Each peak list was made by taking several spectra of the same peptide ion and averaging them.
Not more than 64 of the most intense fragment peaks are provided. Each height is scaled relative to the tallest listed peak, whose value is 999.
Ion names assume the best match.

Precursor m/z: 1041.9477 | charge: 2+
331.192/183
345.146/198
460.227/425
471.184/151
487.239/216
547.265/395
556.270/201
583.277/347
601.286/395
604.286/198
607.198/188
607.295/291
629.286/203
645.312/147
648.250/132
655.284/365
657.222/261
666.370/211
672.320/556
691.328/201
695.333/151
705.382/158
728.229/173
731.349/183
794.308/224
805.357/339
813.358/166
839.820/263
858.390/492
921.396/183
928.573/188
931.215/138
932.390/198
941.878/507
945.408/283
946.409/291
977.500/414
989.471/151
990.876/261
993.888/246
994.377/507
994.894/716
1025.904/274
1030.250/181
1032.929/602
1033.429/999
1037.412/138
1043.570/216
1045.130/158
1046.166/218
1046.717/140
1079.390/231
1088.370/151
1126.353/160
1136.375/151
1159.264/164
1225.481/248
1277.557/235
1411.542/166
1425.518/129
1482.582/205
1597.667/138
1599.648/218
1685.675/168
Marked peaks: precursor-NH3++ = 1033.429; precursor-H2O++ = 1032.929; b7 = 672.320; y19++ = 941.878; b9 = 858.390; y4 = 460.227; y5 = 547.265; b6 = 601.286; b6-H2O = 583.277; y8 = 805.357; b10 isotope = 946.409; b10 = 945.408; y12 = 1225.481; b5 = 487.239; y15 = 1482.582; y6 = 604.286; y3 = 331.192; y14 = 1411.542
Best candidate: LSQASNAGESSMDNSGSEPSK 0.99
Chemical formula: C80H131N25O38S
Calculated monoisotopic mass: 2081.8808 Da
Order not fixed by the main ion series: L1-S2, Q3-S5, G8-E9, S11-D13, N14-S15, P19-K21

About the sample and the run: Species of origin: Zea mays. Which fragmentation method? CID.